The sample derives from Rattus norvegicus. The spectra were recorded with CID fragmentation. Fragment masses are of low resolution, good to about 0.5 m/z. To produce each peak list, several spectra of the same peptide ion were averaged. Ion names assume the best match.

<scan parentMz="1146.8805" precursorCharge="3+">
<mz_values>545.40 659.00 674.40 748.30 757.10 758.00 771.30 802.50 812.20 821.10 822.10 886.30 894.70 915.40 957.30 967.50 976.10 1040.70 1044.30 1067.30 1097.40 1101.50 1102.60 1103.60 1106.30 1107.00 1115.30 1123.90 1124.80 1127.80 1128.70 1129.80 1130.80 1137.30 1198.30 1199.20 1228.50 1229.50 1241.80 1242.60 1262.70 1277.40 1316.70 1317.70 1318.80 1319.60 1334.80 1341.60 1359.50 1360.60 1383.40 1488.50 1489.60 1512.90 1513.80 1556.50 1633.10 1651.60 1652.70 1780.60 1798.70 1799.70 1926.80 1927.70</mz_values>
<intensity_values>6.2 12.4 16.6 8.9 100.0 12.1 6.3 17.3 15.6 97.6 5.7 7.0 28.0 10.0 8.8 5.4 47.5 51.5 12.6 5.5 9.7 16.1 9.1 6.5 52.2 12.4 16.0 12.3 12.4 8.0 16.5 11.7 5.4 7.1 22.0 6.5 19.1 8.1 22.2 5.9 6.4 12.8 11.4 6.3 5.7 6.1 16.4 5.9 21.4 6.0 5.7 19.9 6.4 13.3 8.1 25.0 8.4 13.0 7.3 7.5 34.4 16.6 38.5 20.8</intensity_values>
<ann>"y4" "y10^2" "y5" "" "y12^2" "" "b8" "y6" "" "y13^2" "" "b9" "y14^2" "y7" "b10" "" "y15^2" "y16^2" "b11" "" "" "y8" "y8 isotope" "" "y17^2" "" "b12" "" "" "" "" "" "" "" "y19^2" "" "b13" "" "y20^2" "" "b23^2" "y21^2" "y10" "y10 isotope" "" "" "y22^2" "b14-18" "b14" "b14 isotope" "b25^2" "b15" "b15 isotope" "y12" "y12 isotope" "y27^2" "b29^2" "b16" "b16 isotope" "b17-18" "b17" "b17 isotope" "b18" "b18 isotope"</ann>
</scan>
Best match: DLVGSDALDASALMEYFQPVSQWLQEQNQR
Estimated probability: 99%
Theoretical neutral mass: 3437.6198 Da
Cleavages seen: 19 of 29
From protein: Angiotensin-converting enzyme (Ace, P47820)
Location: 593-622
Species: Rattus norvegicus
Order not fixed by the main ion series: D1-V3, G4-L8, P19-V20, S21-Q22, Q27-Q29